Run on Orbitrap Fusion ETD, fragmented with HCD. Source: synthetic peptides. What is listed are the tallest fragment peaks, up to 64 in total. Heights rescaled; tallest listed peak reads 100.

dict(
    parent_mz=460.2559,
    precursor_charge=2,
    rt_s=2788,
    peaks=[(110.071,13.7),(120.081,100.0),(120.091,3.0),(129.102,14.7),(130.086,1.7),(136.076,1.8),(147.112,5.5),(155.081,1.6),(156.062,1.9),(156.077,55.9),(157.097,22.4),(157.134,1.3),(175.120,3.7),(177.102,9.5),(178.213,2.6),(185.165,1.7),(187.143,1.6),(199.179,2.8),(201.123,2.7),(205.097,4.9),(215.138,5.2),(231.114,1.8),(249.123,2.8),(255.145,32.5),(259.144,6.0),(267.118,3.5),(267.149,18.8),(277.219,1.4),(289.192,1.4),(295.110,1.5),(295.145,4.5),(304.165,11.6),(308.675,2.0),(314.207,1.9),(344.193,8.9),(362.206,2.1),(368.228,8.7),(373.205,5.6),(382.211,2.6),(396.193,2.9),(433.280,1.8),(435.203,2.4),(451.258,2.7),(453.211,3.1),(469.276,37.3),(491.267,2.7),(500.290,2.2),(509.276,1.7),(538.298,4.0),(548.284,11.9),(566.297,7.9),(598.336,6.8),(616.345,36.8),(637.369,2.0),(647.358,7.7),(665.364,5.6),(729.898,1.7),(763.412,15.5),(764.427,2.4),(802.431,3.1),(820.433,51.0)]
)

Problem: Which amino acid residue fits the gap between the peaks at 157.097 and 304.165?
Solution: The observed gap, 147.068, agrees with the residue mass of phenylalanine (F), 147.068.

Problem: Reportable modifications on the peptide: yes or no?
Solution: No modifications to list.

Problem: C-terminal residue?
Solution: Histidine (H).

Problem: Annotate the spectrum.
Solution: 156.077 -> y1; 255.145 -> y2; 368.228 -> y3; 469.276 -> y4; 616.345 -> y5; 308.675 -> y5^2; 763.412 -> y6; 382.211 -> y6^2; 820.433 -> y7; 157.097 -> b2; 304.165 -> b3; 665.364 -> b6; 764.427 -> b7; 451.258 -> y4-18; 598.336 -> y5-18; 373.205 -> y6-18^2; 802.431 -> y7-18; 647.358 -> b6-18; 129.102 -> a2; 637.369 -> a6; 177.102 -> int GF-28; 187.143 -> int TL-28; 205.097 -> int GF; 215.138 -> int TL; 231.114 -> int FT-18; 249.123 -> int FT; 267.149 -> int FF-28; 295.145 -> int FF; 314.207 -> int TLV; 344.193 -> int FTL-18; 362.206 -> int FTL; 396.193 -> int FFT; 453.211 -> int GFFT; 509.276 -> int FFTL; 110.071 -> H immonium; 120.081 -> F immonium

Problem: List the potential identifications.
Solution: VGFFTLVH - 0.99